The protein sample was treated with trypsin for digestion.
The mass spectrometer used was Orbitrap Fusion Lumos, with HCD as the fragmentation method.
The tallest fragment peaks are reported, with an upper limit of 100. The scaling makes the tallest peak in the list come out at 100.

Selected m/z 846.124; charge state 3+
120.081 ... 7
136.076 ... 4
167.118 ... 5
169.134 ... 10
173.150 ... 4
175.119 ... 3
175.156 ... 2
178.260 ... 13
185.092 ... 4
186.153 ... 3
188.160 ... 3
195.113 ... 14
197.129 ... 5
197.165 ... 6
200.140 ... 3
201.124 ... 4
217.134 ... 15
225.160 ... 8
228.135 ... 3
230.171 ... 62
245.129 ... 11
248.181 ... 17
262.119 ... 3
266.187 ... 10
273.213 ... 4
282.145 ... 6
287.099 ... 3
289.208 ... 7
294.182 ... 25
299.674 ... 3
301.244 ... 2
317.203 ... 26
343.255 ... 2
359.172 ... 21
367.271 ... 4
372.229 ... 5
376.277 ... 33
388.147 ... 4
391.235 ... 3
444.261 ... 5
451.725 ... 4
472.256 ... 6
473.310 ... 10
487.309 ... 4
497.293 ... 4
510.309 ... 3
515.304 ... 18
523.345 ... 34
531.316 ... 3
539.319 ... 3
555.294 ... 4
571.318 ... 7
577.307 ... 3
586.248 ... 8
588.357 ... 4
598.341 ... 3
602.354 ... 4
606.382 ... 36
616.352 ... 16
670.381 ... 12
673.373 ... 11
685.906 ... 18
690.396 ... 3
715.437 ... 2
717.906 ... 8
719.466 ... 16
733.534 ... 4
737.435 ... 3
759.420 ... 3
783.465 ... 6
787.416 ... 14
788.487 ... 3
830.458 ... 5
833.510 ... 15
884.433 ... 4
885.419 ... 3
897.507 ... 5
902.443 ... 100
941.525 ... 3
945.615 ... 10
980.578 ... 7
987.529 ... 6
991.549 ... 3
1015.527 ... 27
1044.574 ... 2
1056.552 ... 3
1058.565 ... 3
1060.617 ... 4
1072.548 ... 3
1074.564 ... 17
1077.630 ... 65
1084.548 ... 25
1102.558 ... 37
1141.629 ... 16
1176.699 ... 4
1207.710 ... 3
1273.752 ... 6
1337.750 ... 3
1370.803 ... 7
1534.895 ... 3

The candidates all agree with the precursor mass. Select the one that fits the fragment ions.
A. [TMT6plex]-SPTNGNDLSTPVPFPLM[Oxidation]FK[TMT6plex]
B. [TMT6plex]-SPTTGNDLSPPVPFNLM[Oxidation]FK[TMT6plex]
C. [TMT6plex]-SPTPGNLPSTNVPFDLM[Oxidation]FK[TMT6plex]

Answer: B
Counting the matched b and y ions gives 6 for A, 18 for B and 6 for C.

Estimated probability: 99%
Peak assignments:
m/z 376.277: y1
m/z 523.345: y2
m/z 670.381: y3
m/z 783.465: y4
m/z 897.507: y5
m/z 1044.574: y6
m/z 1141.629: y7
m/z 571.318: y7²⁺
m/z 1337.750: y9
m/z 717.906: y10²⁺
m/z 317.203: b1
m/z 515.304: b3
m/z 616.352: b4
m/z 673.373: b5
m/z 787.416: b6
m/z 902.443: b7
m/z 1015.527: b8
m/z 1102.558: b9
m/z 606.382: y3-CH4SO
m/z 719.466: y4-CH4SO
m/z 833.510: y5-CH4SO
m/z 980.578: y6-CH4SO
m/z 1077.630: y7-CH4SO
m/z 539.319: y7-CH4SO²⁺
m/z 1176.699: y8-CH4SO
m/z 1273.752: y9-CH4SO
m/z 1370.803: y10-CH4SO
m/z 685.906: y10-CH4SO²⁺
m/z 497.293: b3-H2O
m/z 598.341: b4-H2O
m/z 884.433: b7-H2O
m/z 885.419: b7-NH3
m/z 1084.548: b9-H2O
m/z 289.208: a1
m/z 487.309: a3
m/z 588.357: a4
m/z 759.420: a6
m/z 987.529: a8
m/z 1074.564: a9
m/z 167.118: int(PP-CO)
m/z 169.134: int(PV-CO)
m/z 185.092: int(SP)
m/z 195.113: int(PP)
m/z 197.129: int(PV)
m/z 200.140: int(NL-CO)
m/z 201.124: int(LS)
m/z 217.134: int(PF-CO)
m/z 228.135: int(NL)
m/z 245.129: int(PF)
m/z 262.119: int(FN)
m/z 282.145: int(SPP)
m/z 287.099: int(GND)
m/z 294.182: int(PPV)
m/z 359.172: int(PFN)
m/z 388.147: int(TGND)
m/z 391.235: int(PPVP)
m/z 472.256: int(PFNL)
m/z 555.294: int(PVPFN)
m/z 586.248: int(PTTGND)
m/z 120.081: imm F
m/z 230.171: tag ion